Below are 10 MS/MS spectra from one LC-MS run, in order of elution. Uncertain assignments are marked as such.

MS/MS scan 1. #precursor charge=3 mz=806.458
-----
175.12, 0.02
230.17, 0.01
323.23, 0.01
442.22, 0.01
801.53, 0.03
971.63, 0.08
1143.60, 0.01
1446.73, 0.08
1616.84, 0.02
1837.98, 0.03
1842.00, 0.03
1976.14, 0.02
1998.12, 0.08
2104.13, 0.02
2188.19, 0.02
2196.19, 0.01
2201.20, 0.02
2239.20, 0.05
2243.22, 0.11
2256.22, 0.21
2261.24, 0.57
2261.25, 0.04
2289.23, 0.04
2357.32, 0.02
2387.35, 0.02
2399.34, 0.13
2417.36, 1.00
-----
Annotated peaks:
y1	175.12
b1	442.22
y4	801.53
y6	971.63
b8	1446.73
b10	1616.84
y13	1976.14
precursor	2417.36
Putative peptide: [TMTpro]-DK[TMTpro]SPSEGDVAPPK[TMTpro]R and a sodium ion in place of a proton (+21.982 Da), position not fixed by the fragments 0.40

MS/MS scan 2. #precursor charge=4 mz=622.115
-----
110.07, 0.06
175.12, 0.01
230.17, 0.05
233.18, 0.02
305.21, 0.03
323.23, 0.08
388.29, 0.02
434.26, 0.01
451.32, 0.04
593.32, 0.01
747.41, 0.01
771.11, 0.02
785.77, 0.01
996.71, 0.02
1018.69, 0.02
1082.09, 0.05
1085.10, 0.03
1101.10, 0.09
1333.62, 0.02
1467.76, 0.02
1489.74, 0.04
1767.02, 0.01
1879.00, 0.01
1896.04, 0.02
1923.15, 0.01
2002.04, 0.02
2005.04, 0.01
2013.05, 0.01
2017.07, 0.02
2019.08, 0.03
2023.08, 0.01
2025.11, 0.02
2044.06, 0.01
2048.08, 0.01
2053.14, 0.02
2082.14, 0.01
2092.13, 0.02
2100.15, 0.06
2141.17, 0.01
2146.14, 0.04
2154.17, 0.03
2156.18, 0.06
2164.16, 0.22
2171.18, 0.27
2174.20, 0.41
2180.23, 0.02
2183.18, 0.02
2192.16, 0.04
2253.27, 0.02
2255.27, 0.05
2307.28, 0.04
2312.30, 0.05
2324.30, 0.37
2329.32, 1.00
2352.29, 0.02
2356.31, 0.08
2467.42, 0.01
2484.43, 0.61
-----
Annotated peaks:
cleaved tag	305.21
b1	434.26
y1	451.32
y3	996.71
b8	1489.74
y9	1923.15
Putative peptide: [TMTpro]-EENK[TMTpro]GGEDK[TMTpro]LK[TMTpro] with a sodium ion in place of a proton (+21.982 Da) (unlocalised) 0.40

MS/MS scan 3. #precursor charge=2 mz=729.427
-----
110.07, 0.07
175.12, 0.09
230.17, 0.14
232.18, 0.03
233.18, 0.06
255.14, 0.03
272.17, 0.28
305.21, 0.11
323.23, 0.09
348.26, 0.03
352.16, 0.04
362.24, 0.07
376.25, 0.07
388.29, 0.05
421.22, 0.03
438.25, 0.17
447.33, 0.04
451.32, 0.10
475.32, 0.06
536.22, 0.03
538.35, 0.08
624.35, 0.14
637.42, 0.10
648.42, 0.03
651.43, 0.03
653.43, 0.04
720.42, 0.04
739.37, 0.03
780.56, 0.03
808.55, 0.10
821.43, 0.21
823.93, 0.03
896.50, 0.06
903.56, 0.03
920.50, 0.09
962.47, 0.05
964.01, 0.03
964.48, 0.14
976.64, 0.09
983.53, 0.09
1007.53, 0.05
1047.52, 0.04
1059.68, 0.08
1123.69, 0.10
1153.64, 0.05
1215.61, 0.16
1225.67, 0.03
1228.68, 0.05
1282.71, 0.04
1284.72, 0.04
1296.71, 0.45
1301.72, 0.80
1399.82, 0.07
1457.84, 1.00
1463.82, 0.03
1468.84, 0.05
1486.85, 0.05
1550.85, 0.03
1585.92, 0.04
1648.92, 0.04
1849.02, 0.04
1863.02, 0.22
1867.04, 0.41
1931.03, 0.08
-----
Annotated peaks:
cleaved tag	305.21
b1	362.24
a2	447.33
y1	451.32
b2	475.32
y2	538.35
y3	637.42
precursor-H2O²⁺	720.42
b6	821.43
y6	896.50
b7	920.50
y7	983.53
b8	1007.53
precursor	1457.84
Putative peptide: [TMTpro]-GISGSDVSK[TMTpro] 0.80

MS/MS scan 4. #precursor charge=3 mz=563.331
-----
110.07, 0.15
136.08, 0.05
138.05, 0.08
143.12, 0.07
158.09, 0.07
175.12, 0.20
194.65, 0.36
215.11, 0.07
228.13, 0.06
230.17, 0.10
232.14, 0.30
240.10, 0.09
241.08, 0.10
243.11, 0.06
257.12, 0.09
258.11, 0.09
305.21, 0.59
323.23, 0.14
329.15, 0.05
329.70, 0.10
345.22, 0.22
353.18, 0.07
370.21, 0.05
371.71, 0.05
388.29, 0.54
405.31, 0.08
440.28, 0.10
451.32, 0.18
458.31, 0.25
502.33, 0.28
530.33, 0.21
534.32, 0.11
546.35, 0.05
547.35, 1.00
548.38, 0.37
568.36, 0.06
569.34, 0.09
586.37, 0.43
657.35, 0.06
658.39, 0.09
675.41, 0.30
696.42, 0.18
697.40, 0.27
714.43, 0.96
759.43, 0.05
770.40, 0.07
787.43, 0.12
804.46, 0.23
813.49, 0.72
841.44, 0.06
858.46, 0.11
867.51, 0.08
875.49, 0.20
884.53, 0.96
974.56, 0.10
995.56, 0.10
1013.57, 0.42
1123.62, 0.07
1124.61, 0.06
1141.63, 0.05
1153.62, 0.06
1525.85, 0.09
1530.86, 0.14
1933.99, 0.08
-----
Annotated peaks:
y1-NH3	158.09
y1	175.12
y2-NH3	215.11
internal-VQ	228.13
y2	232.14
internal-QE-H2O	240.10
internal-NQ	243.11
internal-QQ	257.12
internal-QE	258.11
cleaved tag	305.21
internal-QEA	329.15
b3-NH3²⁺	329.70
y3	345.22
internal-QQL	370.21
a1	405.31
y4	458.31
b2-NH3	530.33
b2	547.35
y5-NH3	569.34
y5	586.37
b3-NH3	658.39
b3	675.41
y6-NH3	697.40
y6	714.43
b4-NH3	787.43
b4	804.46
y7	813.49
b5-NH3	858.46
y8-NH3	867.51
b5	875.49
y8	884.53
b6	974.56
y9-H2O	995.56
y9	1013.57
y10-H2O	1123.62
y10-NH3	1124.61
y10	1141.63
Putative peptide: [TMTpro]-KNQEAVQQLLGR 0.80; else K[TMTpro]NQEAVQQLLGR 0.15
These differ only in where the modification sits.
From protein: Spectrin beta chain, non-erythrocytic 2 (Sptbn2, Q9QWN8)
Residues: 1262-1273

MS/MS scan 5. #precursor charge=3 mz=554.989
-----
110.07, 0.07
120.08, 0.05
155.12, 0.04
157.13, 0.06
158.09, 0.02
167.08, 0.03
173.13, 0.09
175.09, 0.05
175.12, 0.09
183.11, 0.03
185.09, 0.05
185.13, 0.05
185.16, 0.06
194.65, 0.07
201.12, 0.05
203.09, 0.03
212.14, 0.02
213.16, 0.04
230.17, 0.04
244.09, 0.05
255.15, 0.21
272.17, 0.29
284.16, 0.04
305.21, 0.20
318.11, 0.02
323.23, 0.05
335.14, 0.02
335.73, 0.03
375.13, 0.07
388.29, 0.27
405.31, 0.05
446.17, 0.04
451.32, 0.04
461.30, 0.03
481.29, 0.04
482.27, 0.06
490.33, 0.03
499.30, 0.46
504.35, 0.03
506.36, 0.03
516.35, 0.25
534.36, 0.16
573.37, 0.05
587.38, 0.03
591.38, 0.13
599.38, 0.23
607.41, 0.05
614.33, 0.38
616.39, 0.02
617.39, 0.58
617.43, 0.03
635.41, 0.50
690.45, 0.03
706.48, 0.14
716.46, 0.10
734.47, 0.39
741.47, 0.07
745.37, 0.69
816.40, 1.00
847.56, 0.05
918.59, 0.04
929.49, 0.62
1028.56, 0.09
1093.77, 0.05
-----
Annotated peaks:
internal-LA-CO	157.13
y1-NH3	158.09
internal-TV-CO	173.13
internal-AM-CO	175.09
y1	175.12
internal-TV-H2O	183.11
internal-LA	185.13
internal-VL-CO	185.16
internal-TV	201.12
internal-AM	203.09
internal-VL	213.16
internal-DQ	244.09
y2-NH3	255.15
y2	272.17
cleaved tag	305.21
internal-AMD	318.11
internal-MDQ	375.13
a1	405.31
internal-AMDQ	446.17
y4-H2O	481.29
y4-NH3	482.27
y4	499.30
a2	506.36
b2-H2O	516.35
b2	534.36
a3	607.41
y5	614.33
b3-H2O	617.39
b3	635.41
a4	706.48
b4-H2O	716.46
b4	734.47
y6	745.37
y7	816.40
b5	847.56
b6	918.59
y8	929.49
y9	1028.56
Putative peptide: K[TMTpro]TTVLAMDQVPR 0.98
Mods: a TMTpro tag on K1
From protein: proton-translocating NAD(P)(+) transhydrogenase (Nnt, A0A8I6A0P0)
Residues: 226-237

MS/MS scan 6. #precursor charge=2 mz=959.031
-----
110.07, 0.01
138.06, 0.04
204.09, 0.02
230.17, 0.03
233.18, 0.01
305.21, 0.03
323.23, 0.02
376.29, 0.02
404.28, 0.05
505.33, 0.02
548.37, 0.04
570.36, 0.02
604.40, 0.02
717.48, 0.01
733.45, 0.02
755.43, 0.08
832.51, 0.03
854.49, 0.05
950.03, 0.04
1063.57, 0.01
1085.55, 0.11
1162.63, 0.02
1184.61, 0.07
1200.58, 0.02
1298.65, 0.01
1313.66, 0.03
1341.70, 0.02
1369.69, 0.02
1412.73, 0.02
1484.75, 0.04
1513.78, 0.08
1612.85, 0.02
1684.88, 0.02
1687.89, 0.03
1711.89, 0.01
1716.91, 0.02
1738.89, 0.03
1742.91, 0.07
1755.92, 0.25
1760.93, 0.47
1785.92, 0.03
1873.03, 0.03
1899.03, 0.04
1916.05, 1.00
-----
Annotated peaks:
cleaved tag	305.21
a1	376.29
b1	404.28
b2	505.33
y2	548.37
b3	604.40
b4	717.48
y4	733.45
b5	832.51
precursor-H2O²⁺	950.03
y7	1085.55
b8	1184.61
y8	1200.58
b9	1298.65
y9	1313.66
a10	1341.70
b10	1369.69
y10	1412.73
y11	1513.78
Putative peptide: [TMTpro]-VTVLDTNDNAPK[TMTpro] with a sodium ion in place of a proton (+21.982 Da) (unlocalised) 0.90

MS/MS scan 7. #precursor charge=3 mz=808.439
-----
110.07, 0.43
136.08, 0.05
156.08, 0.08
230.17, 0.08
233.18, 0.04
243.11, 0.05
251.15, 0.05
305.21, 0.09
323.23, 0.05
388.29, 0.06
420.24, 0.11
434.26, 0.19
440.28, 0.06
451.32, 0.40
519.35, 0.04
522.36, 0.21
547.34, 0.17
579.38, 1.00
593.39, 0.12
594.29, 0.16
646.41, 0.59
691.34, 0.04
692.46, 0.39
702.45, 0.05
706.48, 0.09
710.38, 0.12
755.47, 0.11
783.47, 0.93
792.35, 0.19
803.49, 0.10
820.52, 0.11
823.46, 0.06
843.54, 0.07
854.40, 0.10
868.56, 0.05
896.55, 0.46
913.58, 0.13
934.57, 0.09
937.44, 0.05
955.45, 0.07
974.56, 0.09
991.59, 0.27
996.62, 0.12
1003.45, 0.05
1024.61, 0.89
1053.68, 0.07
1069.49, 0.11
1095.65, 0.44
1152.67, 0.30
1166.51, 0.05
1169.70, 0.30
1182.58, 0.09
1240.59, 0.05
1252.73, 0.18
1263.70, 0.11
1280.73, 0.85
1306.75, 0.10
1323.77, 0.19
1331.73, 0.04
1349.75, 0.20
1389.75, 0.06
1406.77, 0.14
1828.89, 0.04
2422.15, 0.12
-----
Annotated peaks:
H immonium	110.07
Y immonium	136.08
cleaved tag	305.21
b1	420.24
y1	451.32
y2	522.36
y3	593.39
y4	706.48
b4	792.35
y5	843.54
b6	1003.45
y7	1053.68
b7	1166.51
b13	1828.89
Putative peptide: [TMTpro]-DPC[Carbamidomethyl]DPNYTTPLHLAAK[TMTpro] selected as M+2 0.90
Mods: a TMTpro tag on the N-terminus, carbamidomethylation on C3 and a TMTpro tag on K16
From protein: Caskin-2 (Caskin2, A6HKQ8)
Residues: 183-198

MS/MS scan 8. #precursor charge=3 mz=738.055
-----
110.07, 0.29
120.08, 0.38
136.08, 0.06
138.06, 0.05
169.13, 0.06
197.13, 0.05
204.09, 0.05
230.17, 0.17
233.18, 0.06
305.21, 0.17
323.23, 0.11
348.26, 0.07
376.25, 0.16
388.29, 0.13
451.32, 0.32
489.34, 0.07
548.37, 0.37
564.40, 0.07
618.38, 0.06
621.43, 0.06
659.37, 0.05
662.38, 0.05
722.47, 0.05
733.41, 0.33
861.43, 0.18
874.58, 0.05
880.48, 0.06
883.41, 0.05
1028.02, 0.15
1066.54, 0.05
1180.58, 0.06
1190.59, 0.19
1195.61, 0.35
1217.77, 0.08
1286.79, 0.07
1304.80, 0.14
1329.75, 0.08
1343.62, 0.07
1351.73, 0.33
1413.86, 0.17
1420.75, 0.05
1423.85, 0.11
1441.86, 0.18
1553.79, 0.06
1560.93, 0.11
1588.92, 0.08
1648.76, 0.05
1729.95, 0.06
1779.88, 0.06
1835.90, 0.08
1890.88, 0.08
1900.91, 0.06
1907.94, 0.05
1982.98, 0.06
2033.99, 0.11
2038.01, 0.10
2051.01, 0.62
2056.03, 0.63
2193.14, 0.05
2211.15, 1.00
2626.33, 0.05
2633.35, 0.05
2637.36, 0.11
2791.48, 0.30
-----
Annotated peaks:
F immonium	120.08
cleaved tag	305.21
a1	348.26
b1	376.25
y1	451.32
y2	564.40
y3	621.43
b4	659.37
y4	722.47
b6	883.41
y9	1329.75
b10	1343.62
y11	1553.79
b13	1648.76
y13	1779.88
Putative peptide: [TMTpro]-AGPESDGQFQFTGIK[TMTpro] + a sodium ion in place of a proton (+21.982 Da) (site open) 0.75

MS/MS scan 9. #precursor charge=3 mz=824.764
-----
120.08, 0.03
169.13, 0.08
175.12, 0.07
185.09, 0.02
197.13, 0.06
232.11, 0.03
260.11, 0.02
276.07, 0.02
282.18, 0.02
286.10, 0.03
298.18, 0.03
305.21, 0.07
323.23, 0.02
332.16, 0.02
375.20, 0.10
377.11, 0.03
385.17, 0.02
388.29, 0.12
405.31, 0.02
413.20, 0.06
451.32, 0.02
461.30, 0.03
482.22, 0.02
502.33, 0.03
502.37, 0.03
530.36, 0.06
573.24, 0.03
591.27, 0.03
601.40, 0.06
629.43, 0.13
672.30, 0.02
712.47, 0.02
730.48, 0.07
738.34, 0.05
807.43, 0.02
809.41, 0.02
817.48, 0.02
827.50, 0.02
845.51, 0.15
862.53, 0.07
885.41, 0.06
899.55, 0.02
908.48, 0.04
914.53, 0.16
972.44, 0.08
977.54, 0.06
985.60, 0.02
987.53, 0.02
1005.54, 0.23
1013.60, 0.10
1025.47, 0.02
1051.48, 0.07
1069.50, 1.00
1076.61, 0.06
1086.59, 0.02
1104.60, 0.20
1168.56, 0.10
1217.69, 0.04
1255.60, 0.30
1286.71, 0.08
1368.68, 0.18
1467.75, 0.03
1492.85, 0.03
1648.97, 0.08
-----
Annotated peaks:
F immonium	120.08
internal-PV-CO	169.13
y1	175.12
internal-PS	185.09
internal-PV	197.13
internal-C[Carbamidomethyl]V-CO	232.11
internal-C[Carbamidomethyl]V	260.11
internal-DC[Carbamidomethyl]	276.07
internal-PVT	298.18
cleaved tag	305.21
internal-PSF	332.16
y3	375.20
internal-TDC[Carbamidomethyl]	377.11
a1	405.31
internal-PVTD	413.20
a2	502.37
b2	530.36
internal-PVTDC[Carbamidomethyl]	573.24
y5	591.27
b3	629.43
internal-PVTDC[Carbamidomethyl]V	672.30
b4-H2O	712.47
b4	730.48
y6	738.34
b5-H2O	827.50
b5	845.51
y7	885.41
y8	972.44
a6	977.54
b6-H2O	987.53
b6	1005.54
y9-H2O	1051.48
y9	1069.50
a7	1076.61
b7-H2O	1086.59
b7	1104.60
y10	1168.56
b8	1217.69
y11	1255.60
b9-H2O	1286.71
y12	1368.68
y13	1467.75
Putative peptide: K[TMTpro]PVTDC[Carbamidomethyl]VISVPSFFTDAER 0.99
Mods: a TMTpro tag on K1 and carbamidomethylation on C6
From protein: Heat shock protein 105 kDa (Hsph1, Q66HA8)
Residues: 135-153

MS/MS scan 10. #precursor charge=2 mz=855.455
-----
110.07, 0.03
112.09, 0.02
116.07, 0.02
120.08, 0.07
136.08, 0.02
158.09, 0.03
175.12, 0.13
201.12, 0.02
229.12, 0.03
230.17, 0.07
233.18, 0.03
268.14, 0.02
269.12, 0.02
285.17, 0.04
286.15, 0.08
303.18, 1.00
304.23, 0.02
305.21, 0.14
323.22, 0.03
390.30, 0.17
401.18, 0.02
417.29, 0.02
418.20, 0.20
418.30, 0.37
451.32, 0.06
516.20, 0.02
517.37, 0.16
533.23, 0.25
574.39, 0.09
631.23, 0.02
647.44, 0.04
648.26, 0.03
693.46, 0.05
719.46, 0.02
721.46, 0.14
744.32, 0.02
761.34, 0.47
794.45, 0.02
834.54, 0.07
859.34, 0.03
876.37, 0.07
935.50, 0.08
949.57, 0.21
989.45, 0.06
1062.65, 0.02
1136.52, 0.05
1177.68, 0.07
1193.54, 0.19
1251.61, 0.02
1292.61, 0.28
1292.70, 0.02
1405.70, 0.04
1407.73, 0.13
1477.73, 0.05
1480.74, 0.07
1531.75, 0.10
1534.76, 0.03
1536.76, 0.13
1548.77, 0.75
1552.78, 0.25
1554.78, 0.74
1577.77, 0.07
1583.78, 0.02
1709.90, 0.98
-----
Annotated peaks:
R-NH3 immonium	112.09
F immonium	120.08
y1-NH3	158.09
y1	175.12
internal-LD-CO	201.12
internal-LD	229.12
y2-H2O	285.17
y2-NH3	286.15
y2	303.18
cleaved tag	305.21
a1	390.30
y3-NH3	401.18
y3	418.20
b1	418.30
y4-NH3	516.20
b2	517.37
y4	533.23
b3	574.39
y5-NH3	631.23
y5	648.26
a4	693.46
b4	721.46
y6-NH3	744.32
y6	761.34
b5	834.54
y7-NH3	859.34
y7	876.37
b6	949.57
y8	989.45
b7	1062.65
y9	1136.52
b8	1177.68
y10	1193.54
y11	1292.61
b9	1292.70
b10	1407.73
precursor	1709.90
Putative peptide: [TMTpro]-IVGFLDLDDDQR 0.99
Mods: a TMTpro tag on the N-terminus
From protein: Rho GTPase activating protein 1 (Arhgap1, A0A0G2JYR5)
Residues: 434-445

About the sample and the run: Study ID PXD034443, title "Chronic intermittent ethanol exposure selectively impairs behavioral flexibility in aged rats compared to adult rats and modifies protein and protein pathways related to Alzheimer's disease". Sample organism: Rattus norvegicus. Sample details: material: hippocampus; time: young adult (8 weeks old at start); tmt mix: ethanol gavage and water gavage rats; fraction: 2. Proteins were cut into peptides with trypsin. These spectra were measured on Q Exactive HF.